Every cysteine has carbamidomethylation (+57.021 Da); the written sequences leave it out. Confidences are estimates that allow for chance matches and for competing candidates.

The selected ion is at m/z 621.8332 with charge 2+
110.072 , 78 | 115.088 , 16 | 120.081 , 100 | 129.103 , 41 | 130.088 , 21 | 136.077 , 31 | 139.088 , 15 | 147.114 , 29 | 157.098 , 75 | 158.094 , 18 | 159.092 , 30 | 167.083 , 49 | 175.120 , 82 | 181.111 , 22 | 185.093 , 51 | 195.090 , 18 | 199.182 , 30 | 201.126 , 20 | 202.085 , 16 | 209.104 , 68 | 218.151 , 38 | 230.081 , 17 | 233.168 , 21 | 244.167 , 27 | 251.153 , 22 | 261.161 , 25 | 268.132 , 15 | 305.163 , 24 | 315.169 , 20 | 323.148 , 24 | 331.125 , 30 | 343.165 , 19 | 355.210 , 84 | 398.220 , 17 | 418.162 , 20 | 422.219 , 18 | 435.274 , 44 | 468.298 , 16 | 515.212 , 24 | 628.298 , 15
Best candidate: PSTGGDIFIHAK (prob. 0.99)
PTMs: none | Formula: C56H87N15O17 | Calculated mass: 1241.6404 Da | Precursor mass error: +9.2 ppm | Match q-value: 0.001 | Peptide ends: one end was not made by the enzyme | Residues whose order the peaks leave open: P1-S2, T3-G4, G5-D6
Annotated peaks:
110.072 Imm-H
120.081 Imm-F
129.103 y1-18
130.088 y1-17
147.114 y1
157.098 a2
167.083 b2-18
181.111 int. HA-28
185.093 b2
201.126 y2-17
209.104 int. HA
218.151 y2
230.081 int. GGD
233.168 int. IF-28
251.153 int. IH
261.161 int. IF
268.132 b3-18
315.169 a4
331.125 int. TGGD
343.165 b4
355.210 y3
398.220 int. FIH
468.298 y4
515.212 b6
628.298 b7

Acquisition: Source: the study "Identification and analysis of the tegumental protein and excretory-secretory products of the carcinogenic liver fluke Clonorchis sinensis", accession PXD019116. Species in the dataset: Rattus norvegicus and Clonorchis sinensis. The protein sample was treated with trypsin for digestion. The experiment used LTQ Orbitrap Elite as its mass spectrometer.